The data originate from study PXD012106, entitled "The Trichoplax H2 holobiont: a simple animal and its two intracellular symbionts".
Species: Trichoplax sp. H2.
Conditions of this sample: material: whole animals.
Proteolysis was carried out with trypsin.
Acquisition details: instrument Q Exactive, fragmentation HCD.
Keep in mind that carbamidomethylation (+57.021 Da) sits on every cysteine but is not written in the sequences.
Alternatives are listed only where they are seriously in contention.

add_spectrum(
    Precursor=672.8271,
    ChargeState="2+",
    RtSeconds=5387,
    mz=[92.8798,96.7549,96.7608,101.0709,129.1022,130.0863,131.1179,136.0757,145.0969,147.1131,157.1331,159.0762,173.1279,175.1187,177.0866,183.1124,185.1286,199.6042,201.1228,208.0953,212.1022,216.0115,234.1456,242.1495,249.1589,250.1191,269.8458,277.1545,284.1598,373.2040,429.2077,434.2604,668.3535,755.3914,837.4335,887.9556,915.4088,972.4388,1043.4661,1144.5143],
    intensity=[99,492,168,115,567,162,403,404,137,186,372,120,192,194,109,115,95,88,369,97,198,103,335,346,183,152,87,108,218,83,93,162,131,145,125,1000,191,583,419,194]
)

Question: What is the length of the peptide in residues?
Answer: The peptide has 13 residues.

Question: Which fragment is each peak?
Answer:
mz,ion
147.1131,y_1 +K
234.1456,y_2 +S
434.2604,y_4 +SI
668.3535,y_6 +AY
755.3914,y_7 +S
915.4088,y_8 +C
972.4388,y_9 +G
1043.4661,y_10 +A
1144.5143,y_11 +T
201.1228,b_2 +IS
373.2040,b_4 +TA
129.1022,y_1-H2O
130.0863,y_1-NH3
183.1124,b_2-H2O
284.1598,b_3-H2O
173.1279,a_2
159.0762,int SA
136.0757,immonium Y

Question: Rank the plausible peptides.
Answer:
1. ISTAGCSAYSISK [almost certain, 99%]

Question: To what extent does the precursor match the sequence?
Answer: The mass error is +0.4 ppm, as the calculated m/z is 672.8268.